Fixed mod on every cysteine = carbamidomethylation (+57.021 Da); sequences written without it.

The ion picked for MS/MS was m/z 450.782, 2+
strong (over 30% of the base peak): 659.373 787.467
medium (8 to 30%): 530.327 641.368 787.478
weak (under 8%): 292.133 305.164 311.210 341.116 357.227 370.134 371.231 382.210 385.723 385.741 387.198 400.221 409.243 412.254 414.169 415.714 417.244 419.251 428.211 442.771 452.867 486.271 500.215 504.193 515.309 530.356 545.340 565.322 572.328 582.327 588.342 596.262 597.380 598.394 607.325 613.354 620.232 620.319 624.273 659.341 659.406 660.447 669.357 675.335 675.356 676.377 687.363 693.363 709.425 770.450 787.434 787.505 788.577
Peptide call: IKELLER
Confidence in the match: 45%
Next best: LKELLER, probability 45%
Measured neutral mass: 899.549 Da
Fragment annotation under the best match:
  417.244 y3
  530.327 y4
  659.373 y5
  787.467 y6
  371.231 b3
  400.221 y3-17
  641.368 y5-18
  770.450 y6-17
  385.723 y6-17^2
  709.425 b6-17

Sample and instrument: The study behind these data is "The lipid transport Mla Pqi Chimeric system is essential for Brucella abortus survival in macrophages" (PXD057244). The sample comes from Brucella abortus. Sample conditions: material: cell lysate; extract: Strep-tag affinity pull-down of MpcA (MagStrep XT beads). The digest was prepared with trypsin. What were the spectra measured on? timsTOF Pro.